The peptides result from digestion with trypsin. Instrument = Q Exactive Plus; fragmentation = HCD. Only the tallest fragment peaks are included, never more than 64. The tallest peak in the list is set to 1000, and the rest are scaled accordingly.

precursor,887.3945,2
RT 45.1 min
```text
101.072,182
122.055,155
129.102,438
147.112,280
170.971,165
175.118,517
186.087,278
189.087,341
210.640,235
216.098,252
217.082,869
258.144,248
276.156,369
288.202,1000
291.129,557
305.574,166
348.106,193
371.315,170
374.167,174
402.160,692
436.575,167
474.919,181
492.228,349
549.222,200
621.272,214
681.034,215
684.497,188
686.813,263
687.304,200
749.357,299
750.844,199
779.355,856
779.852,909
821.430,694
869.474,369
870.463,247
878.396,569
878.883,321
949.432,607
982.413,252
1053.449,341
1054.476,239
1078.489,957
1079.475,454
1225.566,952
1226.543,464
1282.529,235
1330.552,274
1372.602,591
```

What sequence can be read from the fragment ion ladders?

For precursor m/z 887.3945 and charge 2+: neutral mass 1772.774 Da.

y ions read from the C-terminal end; the starting point is water plus a proton (19.018):
y1 147.112: +128.094 = K
y2 276.156: +129.044 = E
y4 492.228: +216.072 = possibly D + T, or E + S
y5 621.272: +129.044 = E
y6 749.357: +128.085 = K
y7 878.396: +129.039 = E
y8 949.432: +71.036 = A
y9 1078.489: +129.057 = E
y10 1225.566: +147.077 = F
From the end of the y ladder to the whole peptide (MH+): 548.22 = a gap, not read here

b series, N-terminal residue first, counted from a proton (1.007):
b2 217.082: +216.075 = possibly D + T, or E + S
b4 402.160: +185.078 = possibly A + N, or G + Q
b5 549.222: +147.062 = F

These steps get as far as [216.075][185.078]FFEAEKE[216.072]EK, leaving the gaps open.

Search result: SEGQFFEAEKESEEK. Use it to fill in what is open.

SE accounts for the 216.075 gap (calc. 216.075).
GQ accounts for the 185.078 gap (calc. 185.080).
SE accounts for the 216.072 gap (calc. 216.075).
The peptide's calculated mass is 1772.774 Da.

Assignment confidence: almost certain
Peak identities: 147.112 y(1); 276.156 y(2); 492.228 y(4); 621.272 y(5); 749.357 y(6); 878.396 y(7); 949.432 y(8); 1078.489 y(9); 1225.566 y(10); 1372.602 y(11); 686.813 y(11) 2+; 750.844 y(12) 2+; 779.355 y(13) 2+; 217.082 b(2); 402.160 b(4); 549.222 b(5); 129.102 y(1)-H2O; 258.144 y(2)-H2O; 189.087 a(2); 374.167 a(4); 878.883 prec-NH3 2+; 186.087 internal GQ; 101.072 imm. Q; 779.852 y(13) 2+ iso1